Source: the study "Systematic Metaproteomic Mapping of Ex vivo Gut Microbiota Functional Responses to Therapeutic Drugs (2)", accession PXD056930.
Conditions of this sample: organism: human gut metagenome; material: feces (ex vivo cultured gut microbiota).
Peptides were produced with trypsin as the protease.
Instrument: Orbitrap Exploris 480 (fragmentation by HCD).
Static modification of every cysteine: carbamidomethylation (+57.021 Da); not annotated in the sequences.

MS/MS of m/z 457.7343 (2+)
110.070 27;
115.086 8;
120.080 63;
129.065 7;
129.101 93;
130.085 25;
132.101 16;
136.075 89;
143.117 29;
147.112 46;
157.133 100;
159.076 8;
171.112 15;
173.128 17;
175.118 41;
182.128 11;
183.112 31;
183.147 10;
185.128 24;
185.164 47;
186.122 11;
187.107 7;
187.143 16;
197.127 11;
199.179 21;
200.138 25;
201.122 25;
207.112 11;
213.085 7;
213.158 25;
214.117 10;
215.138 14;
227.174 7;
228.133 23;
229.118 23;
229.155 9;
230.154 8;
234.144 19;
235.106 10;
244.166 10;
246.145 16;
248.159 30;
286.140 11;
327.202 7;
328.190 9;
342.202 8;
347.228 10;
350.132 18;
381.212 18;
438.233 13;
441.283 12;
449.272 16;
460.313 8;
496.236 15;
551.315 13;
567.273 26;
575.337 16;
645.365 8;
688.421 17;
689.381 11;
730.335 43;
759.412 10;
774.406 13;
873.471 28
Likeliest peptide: ALYADFSK (99%)
Mods: none | Formula: C43H63N9O13 | Explained intensity: 42% | Neutral mass: 913.454 Da | Peptide ends: one end was not made by the enzyme | Residues whose order the peaks leave open: A1-L2
Fragment annotation: 120.08 Imm-F | 129.10 y1-H2O | 130.09 y1-NH3 | 136.08 Imm-Y | 147.11 y1 | 157.13 a2 | 185.13 b2 | 234.14 y2 | 350.13 internal YAD | 381.21 y3 | 496.24 y4 | 567.27 y5 | 730.34 y6